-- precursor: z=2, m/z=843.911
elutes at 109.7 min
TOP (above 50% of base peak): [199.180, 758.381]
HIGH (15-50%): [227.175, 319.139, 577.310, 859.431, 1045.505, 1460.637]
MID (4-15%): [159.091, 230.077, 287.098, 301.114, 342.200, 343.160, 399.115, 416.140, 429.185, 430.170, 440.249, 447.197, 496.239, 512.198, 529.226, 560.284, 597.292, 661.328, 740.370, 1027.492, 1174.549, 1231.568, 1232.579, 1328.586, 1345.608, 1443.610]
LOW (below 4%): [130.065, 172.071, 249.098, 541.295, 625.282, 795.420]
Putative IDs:
#1 ILDNGEWTPTLQHY, probability 99%
Mods: none; Source protein: G2/mitotic-specific cyclin-B1 (CCNB1, P14635); Neutral mass: 1685.807 Da
Interpreted peaks:
159.091 imm(W)
172.071 int(NG)
199.180 a2
227.175 b2
230.077 int(DN)
287.098 int(DNG)
301.114 int(NGE)
319.139 y2
342.200 b3
343.160 int(LDN)
416.140 int(DNGE)
429.185 y3-H2O
430.170 y3-NH3
440.249 int(PTLQ)
447.197 y3
496.239 b5-NH3
560.284 y4
577.310 int(PTLQH)
625.282 b6-NH3
661.328 y5
740.370 y6-H2O
758.381 y6
859.431 y7
1027.492 y8-H2O
1045.505 y8
1174.549 y9
1231.568 y10
1232.579 y10 13C
1328.586 y11-NH3
1345.608 y11
1443.610 y12-NH3
1460.637 y12

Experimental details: Taxonomy: Homo sapiens. Sample details: strain: K562; treatment: none (nuclear proteome); extract: nuclear extract, FASP digest; method: label-free, SAX fractionation; fraction: SAX pH 4. Fragmented using HCD.